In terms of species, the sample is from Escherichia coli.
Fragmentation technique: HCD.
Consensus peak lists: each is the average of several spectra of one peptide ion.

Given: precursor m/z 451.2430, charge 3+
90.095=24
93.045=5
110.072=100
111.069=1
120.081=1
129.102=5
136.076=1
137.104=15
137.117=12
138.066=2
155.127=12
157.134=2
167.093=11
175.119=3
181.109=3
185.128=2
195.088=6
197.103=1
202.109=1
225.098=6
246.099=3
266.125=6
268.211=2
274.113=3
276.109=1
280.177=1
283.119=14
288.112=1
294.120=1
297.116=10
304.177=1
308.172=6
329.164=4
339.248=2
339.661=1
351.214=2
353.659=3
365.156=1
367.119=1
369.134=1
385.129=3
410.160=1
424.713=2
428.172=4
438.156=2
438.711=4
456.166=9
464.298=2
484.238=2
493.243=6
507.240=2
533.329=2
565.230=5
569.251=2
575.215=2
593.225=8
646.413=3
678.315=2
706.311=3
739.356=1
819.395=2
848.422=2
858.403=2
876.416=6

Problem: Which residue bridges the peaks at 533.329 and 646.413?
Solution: Gap 113.084: leucine or isoleucine (L/I), residue mass 113.084.

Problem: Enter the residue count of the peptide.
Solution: 12 residues.

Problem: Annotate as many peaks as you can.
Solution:
mz,ion
155.13,y1 +K(+8)
268.21,y2 +I
339.25,y3 +A
533.33,y5 +GH
646.41,y6 +L
225.10,b2 +HS
385.13,b3 +C(cam)
456.17,b4 +A
593.23,b5 +H
297.12,b5++
706.31,b6 +L
353.66,b6++
819.40,b7 +L
876.42,b8 +G
438.71,b8++
507.24,b9++ +H
137.12,y1-H2O
367.12,b3-H2O
438.16,b4-H2O
575.22,b5-H2O
288.11,b5-H2O++
858.40,b8-H2O
197.10,a2
428.17,a4
565.23,a5
678.32,a6
848.42,a8
157.13,internal AI-CO
167.09,internal GH-CO
185.13,internal AI
195.09,internal GH
266.13,internal GHA
308.17,internal LGH
369.13,internal C(cam)AH
110.07,imm. H

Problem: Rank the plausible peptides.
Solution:
1. HSC(cam)AHLLGHAIK(+8) (confidence 99%)

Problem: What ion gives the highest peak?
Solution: m/z 110.072 is labelled imm. H, which refers to the immonium ion of histidine.

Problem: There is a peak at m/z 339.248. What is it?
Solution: The signal at m/z 339.248 corresponds to y3, namely the last 3 residues (AIK), charge 1+.

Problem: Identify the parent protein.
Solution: Threonine--tRNA ligase (thrS, P0A8M3), residues 73 to 84.

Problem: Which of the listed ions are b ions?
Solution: b2, b3, b4, b5, b6, b7, b8 and b9.